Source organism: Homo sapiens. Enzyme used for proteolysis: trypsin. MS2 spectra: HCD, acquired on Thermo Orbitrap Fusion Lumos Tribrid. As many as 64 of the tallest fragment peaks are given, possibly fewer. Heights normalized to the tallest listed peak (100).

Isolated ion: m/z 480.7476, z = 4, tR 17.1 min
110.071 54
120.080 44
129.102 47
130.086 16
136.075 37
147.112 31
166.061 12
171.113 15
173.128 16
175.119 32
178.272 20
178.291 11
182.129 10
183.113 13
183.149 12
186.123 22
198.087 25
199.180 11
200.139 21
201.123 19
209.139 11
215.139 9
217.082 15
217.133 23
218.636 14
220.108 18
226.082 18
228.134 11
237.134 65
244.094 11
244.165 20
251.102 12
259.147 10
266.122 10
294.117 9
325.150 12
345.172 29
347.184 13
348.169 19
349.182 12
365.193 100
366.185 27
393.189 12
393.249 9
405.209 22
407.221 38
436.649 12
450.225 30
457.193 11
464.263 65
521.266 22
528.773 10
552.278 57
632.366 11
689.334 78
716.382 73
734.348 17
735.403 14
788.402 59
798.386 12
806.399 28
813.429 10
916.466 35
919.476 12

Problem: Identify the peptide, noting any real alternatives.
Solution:
* VHQVPTENVQVHFTER, probability 0.99

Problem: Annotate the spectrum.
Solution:
mz,ion
175.119,y1
405.209,y3
552.278,y4
689.334,y5
345.172,y5^2
788.402,y6
916.466,y7
237.134,b2
365.193,b3
464.263,b4
450.225,y7-NH3^2
347.184,b3-H2O
348.169,b3-NH3
209.139,a2
200.139,int QV-CO
226.082,int EN-H2O
228.134,int QV
244.094,int EN
266.122,int HQ
110.071,Imm-H
120.080,Imm-F